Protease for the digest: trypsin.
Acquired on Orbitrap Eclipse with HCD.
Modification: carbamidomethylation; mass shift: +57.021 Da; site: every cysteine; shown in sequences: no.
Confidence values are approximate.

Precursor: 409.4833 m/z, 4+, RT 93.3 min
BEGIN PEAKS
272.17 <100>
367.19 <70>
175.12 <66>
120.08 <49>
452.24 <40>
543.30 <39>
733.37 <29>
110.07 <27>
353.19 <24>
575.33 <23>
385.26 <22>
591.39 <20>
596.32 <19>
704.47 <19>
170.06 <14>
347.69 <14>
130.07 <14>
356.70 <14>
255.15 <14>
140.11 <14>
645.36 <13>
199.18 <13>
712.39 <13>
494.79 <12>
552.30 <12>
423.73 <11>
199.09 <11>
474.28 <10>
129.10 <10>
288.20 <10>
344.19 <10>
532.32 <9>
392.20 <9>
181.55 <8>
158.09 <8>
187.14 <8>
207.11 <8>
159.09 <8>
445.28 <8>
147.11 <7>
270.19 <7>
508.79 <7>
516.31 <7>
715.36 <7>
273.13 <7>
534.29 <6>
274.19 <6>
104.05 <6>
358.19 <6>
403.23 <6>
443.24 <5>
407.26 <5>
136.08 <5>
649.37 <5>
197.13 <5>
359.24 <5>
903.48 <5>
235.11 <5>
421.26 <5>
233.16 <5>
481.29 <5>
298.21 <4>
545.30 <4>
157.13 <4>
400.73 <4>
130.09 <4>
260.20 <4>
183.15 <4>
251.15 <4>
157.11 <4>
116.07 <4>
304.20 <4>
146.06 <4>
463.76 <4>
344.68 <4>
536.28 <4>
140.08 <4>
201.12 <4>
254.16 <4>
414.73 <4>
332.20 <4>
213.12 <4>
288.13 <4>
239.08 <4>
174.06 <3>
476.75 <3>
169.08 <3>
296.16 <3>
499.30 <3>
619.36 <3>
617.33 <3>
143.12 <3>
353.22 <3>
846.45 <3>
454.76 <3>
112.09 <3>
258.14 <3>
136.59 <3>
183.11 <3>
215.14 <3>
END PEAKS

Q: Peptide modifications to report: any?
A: The answer is yes: deamidation on N5.

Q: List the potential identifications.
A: RLPNN[Deamidated]HIGISFIPR 90% / RLPN[Deamidated]NHIGISFIPR 10%
These differ only in where the modification sits.

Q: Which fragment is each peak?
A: 110.07 immonium H; 112.09 immonium R-NH3; 120.08 immonium F; 136.59 y2(2+); 157.11 y1-H2O; 158.09 y1-NH3; 175.12 y1; 183.11 internal IS-H2O; 201.12 internal IS; 207.11 internal SF-CO; 235.11 internal SF; 251.15 internal HI; 254.16 y2-H2O; 255.15 y2-NH3; 258.14 internal GIS; 270.19 b2; 272.17 y2; 358.19 b6-H2O(2+); 367.19 b6(2+); 385.26 y3; 414.73 b7-H2O(2+); 421.26 internal HIGI; 423.73 b7(2+); 443.24 b8-H2O(2+); 452.24 b8(2+); 481.29 b4; 508.79 b9(2+); 532.32 y4; 543.30 b10-H2O(2+); 552.30 b10(2+); 596.32 b5; 619.36 y5; 715.36 b6-H2O; 733.37 b6; 846.45 b7; 903.48 b8

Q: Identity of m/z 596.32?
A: The peak at m/z 596.32 is assigned to b5, which represents the first 5 residues (RLPNN), charge 1+.

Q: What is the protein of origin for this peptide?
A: Filamin-B (FLNB, O75369, Homo sapiens), residues 1956 to 1969.